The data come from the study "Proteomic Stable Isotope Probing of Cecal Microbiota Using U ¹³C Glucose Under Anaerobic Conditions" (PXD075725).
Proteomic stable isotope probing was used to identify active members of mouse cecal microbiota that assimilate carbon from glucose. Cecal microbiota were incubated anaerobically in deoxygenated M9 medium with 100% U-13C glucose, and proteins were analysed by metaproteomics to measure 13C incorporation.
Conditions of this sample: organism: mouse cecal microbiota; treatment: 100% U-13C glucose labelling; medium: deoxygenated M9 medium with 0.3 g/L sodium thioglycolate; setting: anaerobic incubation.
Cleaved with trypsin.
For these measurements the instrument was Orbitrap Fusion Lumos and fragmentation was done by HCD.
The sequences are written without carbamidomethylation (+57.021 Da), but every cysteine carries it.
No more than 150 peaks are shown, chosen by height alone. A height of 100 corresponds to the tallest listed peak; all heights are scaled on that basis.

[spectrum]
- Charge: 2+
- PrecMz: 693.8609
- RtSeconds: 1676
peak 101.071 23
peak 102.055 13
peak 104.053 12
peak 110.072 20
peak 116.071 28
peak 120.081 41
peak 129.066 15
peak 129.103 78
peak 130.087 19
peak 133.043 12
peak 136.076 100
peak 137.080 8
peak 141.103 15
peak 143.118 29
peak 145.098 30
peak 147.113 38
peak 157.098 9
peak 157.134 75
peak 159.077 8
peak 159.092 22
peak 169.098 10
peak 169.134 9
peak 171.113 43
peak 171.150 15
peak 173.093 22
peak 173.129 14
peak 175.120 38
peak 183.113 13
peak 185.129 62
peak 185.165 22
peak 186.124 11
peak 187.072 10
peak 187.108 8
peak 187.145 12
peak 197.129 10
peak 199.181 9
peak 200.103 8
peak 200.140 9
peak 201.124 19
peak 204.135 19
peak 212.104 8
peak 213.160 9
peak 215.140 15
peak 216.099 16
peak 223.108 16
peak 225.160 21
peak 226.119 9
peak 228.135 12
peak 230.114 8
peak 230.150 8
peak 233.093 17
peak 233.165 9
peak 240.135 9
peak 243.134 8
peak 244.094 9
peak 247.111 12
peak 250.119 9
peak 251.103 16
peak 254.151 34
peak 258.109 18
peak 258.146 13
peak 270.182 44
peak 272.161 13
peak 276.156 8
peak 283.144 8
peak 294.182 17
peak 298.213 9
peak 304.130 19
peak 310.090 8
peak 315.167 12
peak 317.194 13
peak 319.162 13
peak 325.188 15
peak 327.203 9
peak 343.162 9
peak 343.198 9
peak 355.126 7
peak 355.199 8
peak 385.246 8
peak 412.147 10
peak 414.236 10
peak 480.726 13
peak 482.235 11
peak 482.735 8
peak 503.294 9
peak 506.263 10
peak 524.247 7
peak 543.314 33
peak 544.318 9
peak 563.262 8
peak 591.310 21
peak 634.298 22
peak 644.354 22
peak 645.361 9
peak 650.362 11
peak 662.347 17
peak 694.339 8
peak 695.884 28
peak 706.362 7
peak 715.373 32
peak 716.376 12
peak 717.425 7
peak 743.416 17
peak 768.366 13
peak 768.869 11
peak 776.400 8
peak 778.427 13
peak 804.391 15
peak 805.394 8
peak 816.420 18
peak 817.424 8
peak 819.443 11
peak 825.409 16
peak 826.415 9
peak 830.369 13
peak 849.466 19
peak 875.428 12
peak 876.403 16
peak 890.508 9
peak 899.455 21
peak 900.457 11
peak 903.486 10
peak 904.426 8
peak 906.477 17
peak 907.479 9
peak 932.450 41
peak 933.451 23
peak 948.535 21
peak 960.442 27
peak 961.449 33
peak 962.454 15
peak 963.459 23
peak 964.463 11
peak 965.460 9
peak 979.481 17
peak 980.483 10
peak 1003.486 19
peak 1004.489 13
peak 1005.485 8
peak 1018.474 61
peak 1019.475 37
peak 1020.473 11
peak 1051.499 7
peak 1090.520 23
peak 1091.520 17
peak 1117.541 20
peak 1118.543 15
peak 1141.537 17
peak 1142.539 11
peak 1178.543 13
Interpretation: VAVVGGGNVAMDAAR
Certainty: 99%
Formula: C57H99N19O19S
Calculated mass: 1385.7085 Da
Precursor mass error: -0.9 ppm
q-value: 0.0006
Precursor neutral mass: 1385.707 Da
Residues the ladder does not order: V1-A2, G7-V9, M11-D12
Peak identities:
| m/z | ion |
|---|---|
| 175.120 | y1 |
| 317.194 | y3 |
| 563.262 | y5 |
| 634.298 | y6 |
| 904.426 | y9 |
| 961.449 | y10 |
| 1018.474 | y11 |
| 1117.541 | y12 |
| 171.113 | b2 |
| 270.182 | b3 |
| 143.118 | a2 |
| 104.053 | M immonium |
| 962.454 | y10 13C |
| 1019.475 | y11 13C |
| 1020.473 | y11 13C2 |
| 1118.543 | y12 13C |
Probable second peptide in the scan: AGEFYTPQEVSR, charge 2, m/z 692.33; its peaks: b2 129.066, b3 258.109, y6 715.373, y7 816.420, y8 979.481